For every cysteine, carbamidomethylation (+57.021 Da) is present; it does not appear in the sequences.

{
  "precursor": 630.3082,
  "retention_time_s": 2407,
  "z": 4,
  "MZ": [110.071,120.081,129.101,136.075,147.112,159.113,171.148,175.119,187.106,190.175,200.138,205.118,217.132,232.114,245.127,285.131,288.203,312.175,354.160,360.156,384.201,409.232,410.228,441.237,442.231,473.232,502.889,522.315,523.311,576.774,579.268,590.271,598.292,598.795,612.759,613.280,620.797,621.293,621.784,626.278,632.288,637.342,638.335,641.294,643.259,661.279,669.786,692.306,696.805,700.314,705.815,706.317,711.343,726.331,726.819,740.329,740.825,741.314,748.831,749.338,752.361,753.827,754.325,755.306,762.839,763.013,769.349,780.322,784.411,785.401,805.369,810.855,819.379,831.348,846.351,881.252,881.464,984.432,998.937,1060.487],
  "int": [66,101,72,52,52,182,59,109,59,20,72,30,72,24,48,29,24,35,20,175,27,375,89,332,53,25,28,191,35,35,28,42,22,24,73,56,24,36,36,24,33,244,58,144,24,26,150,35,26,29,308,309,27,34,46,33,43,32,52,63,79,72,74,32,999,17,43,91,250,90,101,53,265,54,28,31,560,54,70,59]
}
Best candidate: SVSQGHRPDTSEENLPFDIPHR, 99%
Mods: none
Theoretical neutral mass: 2517.1997 Da
Matched intensity: 67%
Protein match: Receptor-interacting serine/threonine-protein kinase 2 (Ripk2, P58801)
Location: 241-262
Termini: one end was not made by the enzyme
Order not shown by the fragments: S1-V2, S3-S11
Interpreted peaks:
* 175.12 = y1
* 312.18 = y2
* 409.23 = y3
* 205.12 = y3^2
* 522.32 = y4
* 637.34 = y5
* 784.41 = y6
* 881.46 = y7
* 441.24 = y7^2
* 187.11 = b2
* 576.77 = b11^2
* 641.29 = b12^2
* 705.82 = b13^2
* 762.84 = b14^2
* 819.38 = b15^2
* 632.29 = b12-18^2
* 696.81 = b13-18^2
* 753.83 = b14-18^2
* 754.33 = b14-17^2
* 159.11 = a2
* 217.13 = internal PF-28
* 245.13 = internal PF
* 360.16 = internal PFD
* 110.07 = imm H
* 120.08 = imm F
* 706.32 = b13^2 iso1

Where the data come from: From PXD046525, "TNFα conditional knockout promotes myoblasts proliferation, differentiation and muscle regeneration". Sample: Mus musculus. Recorded for this sample: material: primary myoblasts; genotype: floxed control (Tnf flox); time: 2 days differentiation; extract: cytoplasmic protein fraction. Proteins were cut into peptides with trypsin. Spectra from Orbitrap Exploris 480, fragmentation method HCD.